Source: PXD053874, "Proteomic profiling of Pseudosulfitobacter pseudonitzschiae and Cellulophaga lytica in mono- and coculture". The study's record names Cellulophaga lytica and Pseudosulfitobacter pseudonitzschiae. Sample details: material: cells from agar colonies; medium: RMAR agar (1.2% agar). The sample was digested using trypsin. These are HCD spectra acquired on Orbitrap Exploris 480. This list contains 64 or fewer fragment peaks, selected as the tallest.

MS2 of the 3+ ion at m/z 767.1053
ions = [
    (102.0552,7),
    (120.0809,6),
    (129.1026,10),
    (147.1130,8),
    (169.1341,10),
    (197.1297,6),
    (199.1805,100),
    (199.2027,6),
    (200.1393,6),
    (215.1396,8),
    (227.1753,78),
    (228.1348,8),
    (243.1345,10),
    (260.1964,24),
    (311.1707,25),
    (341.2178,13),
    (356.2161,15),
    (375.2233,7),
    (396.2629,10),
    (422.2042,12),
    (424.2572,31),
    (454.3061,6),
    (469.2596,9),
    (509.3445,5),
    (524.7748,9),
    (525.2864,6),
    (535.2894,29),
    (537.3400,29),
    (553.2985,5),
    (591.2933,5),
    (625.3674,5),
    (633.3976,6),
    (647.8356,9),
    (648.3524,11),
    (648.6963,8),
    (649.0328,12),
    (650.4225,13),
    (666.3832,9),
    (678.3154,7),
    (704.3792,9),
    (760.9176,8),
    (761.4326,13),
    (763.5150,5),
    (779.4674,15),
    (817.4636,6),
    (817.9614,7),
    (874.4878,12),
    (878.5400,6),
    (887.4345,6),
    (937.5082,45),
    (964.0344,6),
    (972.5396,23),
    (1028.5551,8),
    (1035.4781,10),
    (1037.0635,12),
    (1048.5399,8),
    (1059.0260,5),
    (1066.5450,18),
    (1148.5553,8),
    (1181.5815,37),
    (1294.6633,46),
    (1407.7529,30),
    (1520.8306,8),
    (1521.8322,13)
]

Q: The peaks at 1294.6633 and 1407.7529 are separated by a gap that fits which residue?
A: The gap comes to 113.0896. The residue that fits is leucine or isoleucine (L/I), residue mass 113.0841.

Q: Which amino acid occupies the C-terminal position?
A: K (lysine).

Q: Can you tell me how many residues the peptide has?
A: Number of residues: 20.

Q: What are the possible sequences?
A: {"LLEPVNLLILDEPTNHLDLK": "99%"}

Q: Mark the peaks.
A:
* 102.0552 = imm. E
* 129.1026 = y1-H2O
* 147.1130 = y1
* 169.1341 = int(PV-CO)
* 197.1297 = int(PV)
* 199.1805 = a2
* 200.1393 = int(NL-CO)
* 215.1396 = int(LE-CO)
* 227.1753 = b2
* 228.1348 = int(NL)
* 243.1345 = int(LE)
* 260.1964 = y2
* 311.1707 = int(PVN)
* 341.2178 = int(NLL)
* 356.2161 = b3
* 375.2233 = y3
* 424.2572 = int(PVNL)
* 469.2596 = y8(2+)
* 524.7748 = y9-H2O(2+)
* 537.3400 = int(PVNLL)
* 591.2933 = y10(2+)
* 625.3674 = y5
* 647.8356 = y11(2+)
* 648.6963 = y17(3+)
* 649.0328 = y17(3+)+i
* 650.4225 = int(PVNLLI)
* 666.3832 = b6
* 678.3154 = int(PTNHLD)
* 704.3792 = y12(2+)
* 760.9176 = y13(2+)
* 761.4326 = prec-NH3(3+)
* 779.4674 = b7
* 817.4636 = y14(2+)
* 817.9614 = y14(2+)+i
* 874.4878 = y15(2+)
* 937.5082 = y8
* 964.0344 = y17-NH3(2+)
* 972.5396 = y17(2+)
* 1028.5551 = y18-NH3(2+)
* 1037.0635 = y18(2+)
* 1048.5399 = y9-H2O
* 1066.5450 = y9
* 1181.5815 = y10
* 1294.6633 = y11
* 1407.7529 = y12
* 1520.8306 = y13
* 1521.8322 = y13+i